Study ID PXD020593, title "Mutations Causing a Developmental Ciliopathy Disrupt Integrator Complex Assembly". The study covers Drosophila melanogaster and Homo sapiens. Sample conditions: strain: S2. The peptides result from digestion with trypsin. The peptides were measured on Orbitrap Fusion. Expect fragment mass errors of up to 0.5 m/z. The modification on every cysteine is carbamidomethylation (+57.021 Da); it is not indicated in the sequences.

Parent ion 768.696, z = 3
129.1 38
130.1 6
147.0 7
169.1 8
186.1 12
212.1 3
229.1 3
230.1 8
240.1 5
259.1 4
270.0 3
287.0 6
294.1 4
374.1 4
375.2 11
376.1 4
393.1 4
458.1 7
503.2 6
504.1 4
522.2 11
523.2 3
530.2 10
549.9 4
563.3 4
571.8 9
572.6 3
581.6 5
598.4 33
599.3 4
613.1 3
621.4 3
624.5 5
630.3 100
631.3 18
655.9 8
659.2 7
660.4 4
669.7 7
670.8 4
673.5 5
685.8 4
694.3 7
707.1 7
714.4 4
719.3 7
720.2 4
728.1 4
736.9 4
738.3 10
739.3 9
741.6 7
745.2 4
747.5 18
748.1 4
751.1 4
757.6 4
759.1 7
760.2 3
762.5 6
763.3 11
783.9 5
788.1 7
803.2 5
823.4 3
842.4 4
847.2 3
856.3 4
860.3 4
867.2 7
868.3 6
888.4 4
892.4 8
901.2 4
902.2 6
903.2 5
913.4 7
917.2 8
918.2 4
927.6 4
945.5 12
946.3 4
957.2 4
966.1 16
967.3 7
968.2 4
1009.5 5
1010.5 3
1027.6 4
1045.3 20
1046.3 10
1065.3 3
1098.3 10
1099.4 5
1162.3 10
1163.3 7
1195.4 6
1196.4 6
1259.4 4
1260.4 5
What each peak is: 630.3 y11²⁺, 129.1 y1-H2O, 1045.3 b9, 186.1 b2, 945.5 y16²⁺, 522.2 y4, 375.2 y3, 530.2 b5, 1046.3 b9 M+1, 738.3 y6, 1162.3 y10, 571.8 b10²⁺, 917.2 b8, 694.3 y12²⁺, 867.2 y7, 788.1 b7, 147.0 y1, 1163.3 y10 M+1, 659.2 b6, 287.0 b3, 1009.5 y17²⁺, 918.2 b8 M+1, 1259.4 y11, 259.1 a3, 376.1 y3 M+1, 823.4 y14²⁺, 1065.3 y9, 523.2 y4 M+1
Proposed peptide: ANTKDEEEKPPVVETDM[Oxidation]PMK, probability 75%; alternatively ANTKDEEEKPPVVETDMPM[Oxidation]K, probability 25%
Protein match: Integrator complex subunit 4 (IntS4, Q9W3E1)
Position in protein: 815-834
Protein's organism: Drosophila melanogaster